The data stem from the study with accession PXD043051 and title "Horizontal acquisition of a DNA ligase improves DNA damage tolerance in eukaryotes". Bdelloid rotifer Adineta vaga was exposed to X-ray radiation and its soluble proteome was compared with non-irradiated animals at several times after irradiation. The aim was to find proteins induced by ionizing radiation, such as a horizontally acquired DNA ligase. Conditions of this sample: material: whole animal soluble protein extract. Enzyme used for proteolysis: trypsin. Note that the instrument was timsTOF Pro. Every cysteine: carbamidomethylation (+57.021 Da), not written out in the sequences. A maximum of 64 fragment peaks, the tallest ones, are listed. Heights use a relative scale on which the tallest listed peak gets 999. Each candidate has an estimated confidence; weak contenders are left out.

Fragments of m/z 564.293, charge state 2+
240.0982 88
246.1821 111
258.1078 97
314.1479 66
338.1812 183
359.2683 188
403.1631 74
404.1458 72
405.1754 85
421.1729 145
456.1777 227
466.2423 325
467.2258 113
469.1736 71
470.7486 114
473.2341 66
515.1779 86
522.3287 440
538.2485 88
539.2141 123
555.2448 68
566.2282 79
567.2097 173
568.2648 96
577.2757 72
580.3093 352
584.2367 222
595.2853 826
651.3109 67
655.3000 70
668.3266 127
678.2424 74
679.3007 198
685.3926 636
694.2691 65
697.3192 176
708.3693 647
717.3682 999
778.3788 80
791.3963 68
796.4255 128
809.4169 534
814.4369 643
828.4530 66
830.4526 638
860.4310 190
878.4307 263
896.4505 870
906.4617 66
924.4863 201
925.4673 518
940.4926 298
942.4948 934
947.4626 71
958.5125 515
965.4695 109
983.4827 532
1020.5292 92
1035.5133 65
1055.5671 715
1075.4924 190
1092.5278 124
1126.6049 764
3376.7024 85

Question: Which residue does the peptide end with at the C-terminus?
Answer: Lysine (K)

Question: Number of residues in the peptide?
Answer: It has 9 residues.

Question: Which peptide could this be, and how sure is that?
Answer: GQQEYYIVK
Assignment confidence: confident, 99%

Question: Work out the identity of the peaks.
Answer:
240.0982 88 ?
246.1821 111 y2
258.1078 97 ?
314.1479 66 b3
338.1812 183 ?
359.2683 188 y3
403.1631 74 internal QEY-H2O
404.1458 72 ?
405.1754 85 ?
421.1729 145 internal QEY
456.1777 227 internal EYY
466.2423 325 ?
467.2258 113 ?
469.1736 71 ?
470.7486 114 ?
473.2341 66 ?
515.1779 86 ?
522.3287 440 y4
538.2485 88 ?
539.2141 123 ?
555.2448 68 ?
566.2282 79 ?
567.2097 173 ?
568.2648 96 ?
577.2757 72 ?
580.3093 352 ?
584.2367 222 internal QEYY
595.2853 826 ?
651.3109 67 ?
655.3000 70 ?
668.3266 127 ?
678.2424 74 ?
679.3007 198 ?
685.3926 636 y5
694.2691 65 ?
697.3192 176 ?
708.3693 647 ?
717.3682 999 ?
778.3788 80 ?
791.3963 68 ?
796.4255 128 y6-H2O
809.4169 534 ?
814.4369 643 y6
828.4530 66 ?
830.4526 638 ?
860.4310 190 ?
878.4307 263 ?
896.4505 870 ?
906.4617 66 ?
924.4863 201 y7-H2O
925.4673 518 y7-NH3
940.4926 298 ?
942.4948 934 y7
947.4626 71 ?
958.5125 515 ?
965.4695 109 ?
983.4827 532 ?
1020.5292 92 ?
1035.5133 65 ?
1055.5671 715 ?
1075.4924 190 ?
1092.5278 124 ?
1126.6049 764 ?
3376.7024 85 ?

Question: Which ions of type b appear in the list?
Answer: b3.

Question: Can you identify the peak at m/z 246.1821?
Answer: The peak at m/z 246.1821 is assigned to y2, which represents the last 2 residues (VK), charge 1+.

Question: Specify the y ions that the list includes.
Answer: y2, y3, y4, y5, y6 and y7.